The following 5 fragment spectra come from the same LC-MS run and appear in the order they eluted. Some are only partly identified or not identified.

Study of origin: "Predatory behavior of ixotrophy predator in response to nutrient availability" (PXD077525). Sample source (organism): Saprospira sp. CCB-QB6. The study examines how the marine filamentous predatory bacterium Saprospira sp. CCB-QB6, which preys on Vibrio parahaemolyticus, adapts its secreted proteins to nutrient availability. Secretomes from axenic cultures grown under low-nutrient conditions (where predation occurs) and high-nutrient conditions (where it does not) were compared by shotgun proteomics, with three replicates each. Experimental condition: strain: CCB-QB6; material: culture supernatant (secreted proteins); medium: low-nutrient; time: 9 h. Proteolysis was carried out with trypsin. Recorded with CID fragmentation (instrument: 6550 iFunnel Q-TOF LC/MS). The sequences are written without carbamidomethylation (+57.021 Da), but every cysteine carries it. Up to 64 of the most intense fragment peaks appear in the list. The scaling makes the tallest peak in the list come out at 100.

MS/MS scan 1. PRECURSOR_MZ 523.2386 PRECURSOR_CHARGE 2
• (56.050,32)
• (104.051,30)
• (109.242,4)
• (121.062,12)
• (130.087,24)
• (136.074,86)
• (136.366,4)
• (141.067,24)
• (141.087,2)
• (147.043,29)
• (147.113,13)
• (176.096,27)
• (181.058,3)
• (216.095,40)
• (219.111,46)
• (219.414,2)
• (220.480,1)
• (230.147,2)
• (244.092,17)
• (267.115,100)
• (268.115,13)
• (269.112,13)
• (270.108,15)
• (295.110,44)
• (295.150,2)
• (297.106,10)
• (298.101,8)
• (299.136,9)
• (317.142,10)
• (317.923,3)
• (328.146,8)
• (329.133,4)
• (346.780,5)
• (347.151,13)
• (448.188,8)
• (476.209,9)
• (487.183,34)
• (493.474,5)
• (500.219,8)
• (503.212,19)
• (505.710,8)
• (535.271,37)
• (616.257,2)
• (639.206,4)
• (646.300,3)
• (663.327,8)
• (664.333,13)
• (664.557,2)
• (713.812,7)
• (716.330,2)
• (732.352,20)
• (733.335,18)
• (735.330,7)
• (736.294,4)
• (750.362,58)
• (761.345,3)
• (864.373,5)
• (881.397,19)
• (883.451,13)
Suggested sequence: YMSQTGETK with an M+1 precursor (prob. 99%)
Molecular formula: C43H69N11O17S
Monoisotopic mass: 1043.4594 Da
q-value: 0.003
Observed mass: 1044.463 Da (M+1 peak)
Labelled peaks:
147.11 → y1
535.27 → y5
663.33 → y6
750.36 → y7
881.40 → y8
295.11 → b2
130.09 → y1-NH3
230.15 → y2-H2O
646.30 → y6-NH3
732.35 → y7-H2O
733.34 → y7-NH3
864.37 → y8-NH3
267.12 → a2
299.14 → int SQT-H2O
317.14 → int SQT
448.19 → int MSQT
104.05 → immonium M
136.07 → immonium Y
664.33 → y6 13C

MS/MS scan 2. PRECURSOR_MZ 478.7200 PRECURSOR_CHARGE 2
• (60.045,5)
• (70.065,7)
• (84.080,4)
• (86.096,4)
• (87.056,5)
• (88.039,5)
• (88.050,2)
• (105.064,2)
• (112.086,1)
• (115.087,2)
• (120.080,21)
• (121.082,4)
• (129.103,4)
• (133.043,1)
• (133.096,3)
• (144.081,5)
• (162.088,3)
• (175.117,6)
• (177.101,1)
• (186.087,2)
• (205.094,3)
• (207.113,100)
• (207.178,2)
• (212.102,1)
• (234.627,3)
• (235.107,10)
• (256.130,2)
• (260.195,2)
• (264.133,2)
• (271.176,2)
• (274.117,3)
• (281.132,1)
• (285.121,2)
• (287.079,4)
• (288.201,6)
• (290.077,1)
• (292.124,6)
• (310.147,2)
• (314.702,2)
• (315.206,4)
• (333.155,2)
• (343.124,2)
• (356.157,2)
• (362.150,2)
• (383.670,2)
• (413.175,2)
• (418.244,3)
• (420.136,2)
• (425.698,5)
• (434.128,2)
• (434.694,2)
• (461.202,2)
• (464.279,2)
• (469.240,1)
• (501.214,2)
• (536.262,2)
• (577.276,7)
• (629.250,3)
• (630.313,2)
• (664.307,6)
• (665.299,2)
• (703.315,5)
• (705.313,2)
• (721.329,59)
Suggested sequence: SFGSCELR with an M+1 precursor (prob. 95%)
Molecular formula: C39H62N12O14S
Monoisotopic mass: 954.4229 Da
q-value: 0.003
Observed mass: 955.425 Da (M+1 peak)
Labelled peaks:
175.12 → y1
288.20 → y2
577.28 → y4
664.31 → y5
721.33 → y6
235.11 → b2
292.12 → b3
271.18 → y2-NH3
703.32 → y6-H2O
425.70 → y7-H2O++
274.12 → b3-H2O
60.05 → a1
207.11 → a2
264.13 → a3
177.10 → int FG-CO
205.09 → int FG
290.08 → int CE
86.10 → immonium L/I
112.09 → immonium R-NH3
120.08 → immonium F
133.04 → immonium C(cam)
121.08 → immonium F 13C

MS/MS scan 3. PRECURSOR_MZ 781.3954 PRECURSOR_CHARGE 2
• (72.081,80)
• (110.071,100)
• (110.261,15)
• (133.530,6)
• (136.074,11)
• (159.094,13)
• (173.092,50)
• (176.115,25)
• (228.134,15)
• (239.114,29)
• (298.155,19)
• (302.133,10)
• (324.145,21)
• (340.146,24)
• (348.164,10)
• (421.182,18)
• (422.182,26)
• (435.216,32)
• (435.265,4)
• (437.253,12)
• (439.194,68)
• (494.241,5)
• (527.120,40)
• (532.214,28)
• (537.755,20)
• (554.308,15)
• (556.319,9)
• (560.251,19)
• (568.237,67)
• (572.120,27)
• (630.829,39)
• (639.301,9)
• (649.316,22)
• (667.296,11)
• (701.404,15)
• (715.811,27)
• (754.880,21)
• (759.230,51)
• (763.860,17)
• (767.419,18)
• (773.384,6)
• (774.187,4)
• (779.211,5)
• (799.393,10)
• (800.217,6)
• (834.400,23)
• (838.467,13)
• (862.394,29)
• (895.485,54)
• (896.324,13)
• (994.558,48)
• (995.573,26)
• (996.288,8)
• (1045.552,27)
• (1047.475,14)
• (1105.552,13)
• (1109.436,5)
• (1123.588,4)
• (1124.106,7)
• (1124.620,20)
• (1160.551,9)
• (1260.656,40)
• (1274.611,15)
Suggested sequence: TAT(fo)HEVGHWLNLR (prob. 75%); else T(fo)ATHEVGHWLNLR (prob. 10%); else (fo)-TATHEVGHWLNLR (prob. 5%)
Observed mass: 1560.776 Da
Labelled peaks for the leading candidate:
701.40 → y5
838.47 → y6
895.49 → y7
994.56 → y8
1123.59 → y9
1260.66 → y10
630.83 → y10++
173.09 → b2
302.13 → b3
439.19 → b4
568.24 → b5
667.30 → b6
1047.48 → b9
1160.55 → b10
1274.61 → b11
421.18 → b4-H2O
228.13 → int LN
324.15 → int HW
72.08 → immonium V
110.07 → immonium H
159.09 → immonium W

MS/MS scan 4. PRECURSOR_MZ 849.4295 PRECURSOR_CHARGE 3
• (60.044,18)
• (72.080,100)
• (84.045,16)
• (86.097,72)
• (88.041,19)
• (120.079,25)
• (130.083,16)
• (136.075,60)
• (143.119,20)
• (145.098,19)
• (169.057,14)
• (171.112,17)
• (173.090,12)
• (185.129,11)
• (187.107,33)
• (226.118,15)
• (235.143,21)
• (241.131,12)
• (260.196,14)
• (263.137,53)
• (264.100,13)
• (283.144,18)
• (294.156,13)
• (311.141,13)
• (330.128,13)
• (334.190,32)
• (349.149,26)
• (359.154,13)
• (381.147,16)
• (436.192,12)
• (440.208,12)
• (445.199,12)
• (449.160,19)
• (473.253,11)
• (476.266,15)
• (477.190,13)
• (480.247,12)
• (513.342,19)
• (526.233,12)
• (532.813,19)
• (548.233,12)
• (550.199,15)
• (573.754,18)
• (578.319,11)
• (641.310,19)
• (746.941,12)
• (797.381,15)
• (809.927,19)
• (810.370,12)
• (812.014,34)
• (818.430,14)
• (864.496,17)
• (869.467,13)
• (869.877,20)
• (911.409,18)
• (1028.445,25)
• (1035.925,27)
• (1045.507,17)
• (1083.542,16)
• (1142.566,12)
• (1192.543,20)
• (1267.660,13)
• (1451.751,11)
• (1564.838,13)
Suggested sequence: VYFDVDATAIN(deam)ASNISHVDGPVLK (prob. 50%); else VYFDVDATAINASN(deam)ISHVDGPVLK (prob. 35%)
Observed mass: 2545.267 Da
Labelled peaks for the leading candidate:
260.20 → y2
513.34 → y5
864.50 → y8
476.27 → y9++
532.81 → y10++
1451.75 → y14
1564.84 → y15
818.43 → y16++
1142.57 → y22++
263.14 → b2
810.37 → b7
911.41 → b8
809.93 → y16-NH3++
1192.54 → b11-H2O
235.14 → a2
185.13 → int AI
283.14 → int YF-CO
311.14 → int YF
330.13 → int DVD
359.15 → int DATA
60.04 → immonium S
72.08 → immonium V
86.10 → immonium L/I
88.04 → immonium D
120.08 → immonium F
136.08 → immonium Y

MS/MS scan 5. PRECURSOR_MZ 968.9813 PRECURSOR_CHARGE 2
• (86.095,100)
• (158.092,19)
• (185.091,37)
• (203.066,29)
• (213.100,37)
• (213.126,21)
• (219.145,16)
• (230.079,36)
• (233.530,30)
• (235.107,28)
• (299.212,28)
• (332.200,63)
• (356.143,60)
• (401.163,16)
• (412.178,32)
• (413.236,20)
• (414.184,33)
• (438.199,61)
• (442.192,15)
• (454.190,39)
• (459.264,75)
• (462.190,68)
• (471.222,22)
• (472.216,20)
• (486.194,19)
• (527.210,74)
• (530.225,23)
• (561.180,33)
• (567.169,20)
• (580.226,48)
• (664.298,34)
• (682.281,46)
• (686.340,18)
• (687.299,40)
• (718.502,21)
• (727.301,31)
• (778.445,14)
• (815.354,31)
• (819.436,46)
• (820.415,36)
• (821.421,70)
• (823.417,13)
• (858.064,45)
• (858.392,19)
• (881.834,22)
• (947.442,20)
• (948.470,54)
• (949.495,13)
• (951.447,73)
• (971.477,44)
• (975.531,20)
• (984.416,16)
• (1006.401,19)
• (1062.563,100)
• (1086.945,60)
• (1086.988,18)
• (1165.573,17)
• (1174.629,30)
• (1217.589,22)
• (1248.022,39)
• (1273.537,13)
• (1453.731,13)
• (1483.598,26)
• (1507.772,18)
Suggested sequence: SGN(deam)GLDFALIETASTNGIR (prob. 65%)
Observed mass: 1935.948 Da
Labelled peaks:
459.26 → y4
819.44 → y8
948.47 → y9
1174.63 → y11
1507.77 → y14
158.09 → y1-NH3
412.18 → b5-H2O
527.21 → b6-H2O
858.39 → b9-H2O
971.48 → b10-H2O
401.16 → int N(deam)GLD
86.10 → immonium L/I